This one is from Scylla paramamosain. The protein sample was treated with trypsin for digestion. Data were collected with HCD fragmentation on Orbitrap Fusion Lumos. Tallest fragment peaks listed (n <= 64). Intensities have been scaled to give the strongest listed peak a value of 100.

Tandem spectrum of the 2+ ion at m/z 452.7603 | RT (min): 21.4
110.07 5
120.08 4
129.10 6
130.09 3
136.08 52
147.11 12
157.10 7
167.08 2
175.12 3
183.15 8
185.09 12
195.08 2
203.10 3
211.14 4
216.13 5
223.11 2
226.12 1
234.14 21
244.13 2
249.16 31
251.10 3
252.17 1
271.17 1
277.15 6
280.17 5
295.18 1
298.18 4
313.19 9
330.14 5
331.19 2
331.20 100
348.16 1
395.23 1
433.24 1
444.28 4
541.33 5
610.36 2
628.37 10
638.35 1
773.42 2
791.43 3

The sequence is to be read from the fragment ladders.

The precursor, m/z 452.7603 with charge state 2+, has neutral mass 903.506 Da.

Here is the y series, read from the C-terminus and starting from water plus a proton (19.018):
y1 147.11: +128.09 = K
y2 234.14: +87.03 = S
y3 331.20: +97.06 = P
y4 444.28: +113.08 = L/I
y5 541.33: +97.05 = P
y6 628.37: +87.04 = S
y7 791.43: +163.06 = Y
Between the last y ion and the whole peptide (MH+): 113.08 = L/I

Match: IYSPIPSK, calculated mass 903.507 Da. The ladders do not distinguish L from I.

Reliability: 0.99
Labelled peaks: {"129.10": "y1-H2O", "130.09": "y1-NH3", "136.08": "immonium Y", "147.11": "y1", "157.10": "int SP-CO", "167.08": "int SP-H2O", "183.15": "int PI-CO", "185.09": "int SP", "211.14": "int PI", "216.13": "y2-H2O", "223.11": "int YS-CO", "234.14": "y2", "249.16": "a2", "251.10": "int YS", "271.17": "y5^2+", "277.15": "b2", "280.17": "int SPI-H2O", "298.18": "int SPI", "313.19": "y3-H2O", "330.14": "int YSP-H2O", "331.20": "y3", "348.16": "int YSP", "395.23": "int SPIP", "444.28": "y4", "541.33": "y5", "610.36": "y6-H2O", "628.37": "y6", "773.42": "y7-H2O", "791.43": "y7"}